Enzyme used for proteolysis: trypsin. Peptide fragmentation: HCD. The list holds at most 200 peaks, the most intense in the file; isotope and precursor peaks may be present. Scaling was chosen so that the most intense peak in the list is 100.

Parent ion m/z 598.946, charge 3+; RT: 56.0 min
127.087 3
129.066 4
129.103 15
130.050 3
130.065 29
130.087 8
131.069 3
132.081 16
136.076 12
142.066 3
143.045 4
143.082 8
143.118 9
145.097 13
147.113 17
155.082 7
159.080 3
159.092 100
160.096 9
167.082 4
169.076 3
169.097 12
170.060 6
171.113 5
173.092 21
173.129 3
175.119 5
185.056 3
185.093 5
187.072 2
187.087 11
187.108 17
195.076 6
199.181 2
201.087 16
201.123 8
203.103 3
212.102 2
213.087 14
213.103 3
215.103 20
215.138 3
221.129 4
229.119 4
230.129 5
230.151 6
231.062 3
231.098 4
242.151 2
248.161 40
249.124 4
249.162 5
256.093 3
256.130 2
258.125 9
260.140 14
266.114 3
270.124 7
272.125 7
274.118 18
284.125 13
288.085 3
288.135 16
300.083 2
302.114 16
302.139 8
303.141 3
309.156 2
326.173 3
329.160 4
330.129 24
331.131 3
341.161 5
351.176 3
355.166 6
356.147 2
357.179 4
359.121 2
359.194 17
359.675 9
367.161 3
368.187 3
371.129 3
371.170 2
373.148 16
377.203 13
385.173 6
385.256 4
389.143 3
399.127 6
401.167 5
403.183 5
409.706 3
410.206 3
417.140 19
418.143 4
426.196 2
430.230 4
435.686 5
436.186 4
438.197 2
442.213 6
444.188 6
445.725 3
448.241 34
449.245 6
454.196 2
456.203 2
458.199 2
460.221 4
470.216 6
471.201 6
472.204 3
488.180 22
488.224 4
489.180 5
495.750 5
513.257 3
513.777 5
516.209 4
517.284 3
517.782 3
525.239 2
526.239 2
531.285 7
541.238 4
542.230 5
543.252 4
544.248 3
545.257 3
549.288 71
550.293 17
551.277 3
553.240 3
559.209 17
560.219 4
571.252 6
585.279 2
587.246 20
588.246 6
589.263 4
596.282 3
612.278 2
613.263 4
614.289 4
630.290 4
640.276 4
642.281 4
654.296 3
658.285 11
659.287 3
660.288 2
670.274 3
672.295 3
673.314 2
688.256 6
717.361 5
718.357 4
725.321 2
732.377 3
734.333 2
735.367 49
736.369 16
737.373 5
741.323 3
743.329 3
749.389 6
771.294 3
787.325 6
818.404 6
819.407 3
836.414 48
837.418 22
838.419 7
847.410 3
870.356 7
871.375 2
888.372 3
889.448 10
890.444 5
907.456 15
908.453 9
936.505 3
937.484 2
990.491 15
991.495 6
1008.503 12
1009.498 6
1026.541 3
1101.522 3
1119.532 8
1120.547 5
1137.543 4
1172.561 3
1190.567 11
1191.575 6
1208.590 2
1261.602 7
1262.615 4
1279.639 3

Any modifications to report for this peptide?
None to report.

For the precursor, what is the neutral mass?
1793.816 Da; that is (m/z − 1.00728) times 3.

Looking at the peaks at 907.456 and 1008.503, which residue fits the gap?
Observed difference: 101.047. Matching residue: threonine (T). Residue mass: 101.048.

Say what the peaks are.
147.113 (y1+), 248.161 (y2+), 377.203 (y3+), 448.241 (y4+), 549.288 (y5+), 735.367 (y6+), 368.187 (y6++), 836.414 (y7+), 907.456 (y8+), 1008.503 (y9+), 1137.543 (y10+), 1208.590 (y11+), 215.103 (b2+), 330.129 (b3+), 516.209 (b4+), 587.246 (b5+), 658.285 (b6+), 787.325 (b7+), 888.372 (b8+), 129.103 (y1-H2O+), 130.087 (y1-NH3+), 230.151 (y2-H2O+), 359.194 (y3-H2O+), 430.230 (y4-H2O+), 717.361 (y6-H2O+), 359.675 (y6-NH3++), 818.404 (y7-H2O+), 409.706 (y7-H2O++), 889.448 (y8-H2O+), 990.491 (y9-H2O+), 495.750 (y9-H2O++), 1119.532 (y10-H2O+), 1190.567 (y11-H2O+), 596.282 (y11-NH3++), 1261.602 (y12-H2O+), 640.276 (b6-H2O+), 870.356 (b8-H2O+), 187.108 (a2+), 630.290 (a6+), 143.082 (int AA), 145.097 (int TA-CO), 155.082 (int TA-H2O), 173.092 (int TA), 201.087 (int AE), 203.103 (int ET-CO), 213.087 (int ET-H2O), 230.129 (int WA-CO), 231.062 (int DD), 231.098 (int ET), 258.125 (int WA), 260.140 (int TW-CO), 270.124 (int TW-H2O), 272.125 (int AAE), 274.118 (int DW-CO), 288.135 (int TW), 302.114 (int DW), 329.160 (int WAA), 373.148 (int DWA), 403.183 (int ETAT), 417.140 (int DDW), 444.188 (int DWAA), 460.221 (int TATW), 488.180 (int DDWA), 159.092 (W immonium), 160.096 (W immonium M+1), 249.162 (y2+ M+1), 331.131 (b3+ M+1), 410.206 (y7-H2O++ M+1), 418.143 (int DDW M+1), 449.245 (y4+ M+1), 489.180 (int DDWA M+1), 550.293 (y5+ M+1), 588.246 (b5+ M+1), 659.287 (b6+ M+1), 660.288 (b6+ M+2), 736.369 (y6+ M+1), 737.373 (y6+ M+2), 819.407 (y7-H2O+ M+1), 837.418 (y7+ M+1), 838.419 (y7+ M+2), 890.444 (y8-H2O+ M+1), 908.453 (y8+ M+1), 991.495 (y9-H2O+ M+1), 1009.498 (y9+ M+1), 1191.575 (y11-H2O+ M+1), 1262.615 (y12-H2O+ M+1)

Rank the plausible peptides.
* VDDWAAETATWTAETK (prob. 0.99)

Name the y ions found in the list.
y1, y2, y3, y4, y5, y6, y7, y8, y9, y10 and y11.